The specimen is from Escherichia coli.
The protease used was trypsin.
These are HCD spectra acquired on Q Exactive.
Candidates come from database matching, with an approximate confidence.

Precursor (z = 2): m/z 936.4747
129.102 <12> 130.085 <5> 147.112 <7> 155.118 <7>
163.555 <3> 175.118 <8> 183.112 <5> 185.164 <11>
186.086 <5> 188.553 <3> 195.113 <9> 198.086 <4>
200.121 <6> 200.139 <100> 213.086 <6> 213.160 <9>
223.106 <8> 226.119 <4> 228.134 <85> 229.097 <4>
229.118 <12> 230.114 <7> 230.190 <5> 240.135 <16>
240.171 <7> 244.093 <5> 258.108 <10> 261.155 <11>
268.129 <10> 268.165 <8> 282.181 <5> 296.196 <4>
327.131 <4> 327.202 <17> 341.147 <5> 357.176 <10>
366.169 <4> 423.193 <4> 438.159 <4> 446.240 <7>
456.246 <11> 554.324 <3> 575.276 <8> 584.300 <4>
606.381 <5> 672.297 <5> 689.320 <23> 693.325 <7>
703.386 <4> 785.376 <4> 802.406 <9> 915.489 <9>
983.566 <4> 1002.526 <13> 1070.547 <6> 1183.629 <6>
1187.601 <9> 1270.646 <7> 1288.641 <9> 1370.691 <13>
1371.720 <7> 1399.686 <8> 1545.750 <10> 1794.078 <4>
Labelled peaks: y1+ at 147.112, y2+ at 261.155, y4+ at 446.240, y5+ at 575.276, y6+ at 689.320, y7+ at 802.406, y8+ at 915.489, y9+ at 1002.526, y11+ at 1187.601, y12+ at 1288.641, y14+ at 1545.750, b2+ at 228.134, b3+ at 327.202, b4+ at 456.246, b5+ at 584.300, b10+ at 1070.547, b11+ at 1183.629, y1-H2O+ at 129.102, y1-NH3+ at 130.085, y6-NH3+ at 672.297, y7-NH3+ at 785.376, y12-H2O+ at 1270.646, y13-NH3+ at 1399.686, a2+ at 200.139, int. LV-CO at 185.164, int. NA at 186.086, int. LV at 213.160, int. VE at 229.118, int. QT at 230.114, int. NE at 244.093, int. EQ at 258.108, int. VEQ at 357.176
Proposed peptides:
* [Carbamidomethyl]-GLVEQTNASLLNENANK	0.70
Precursor neutral mass: 1870.935 Da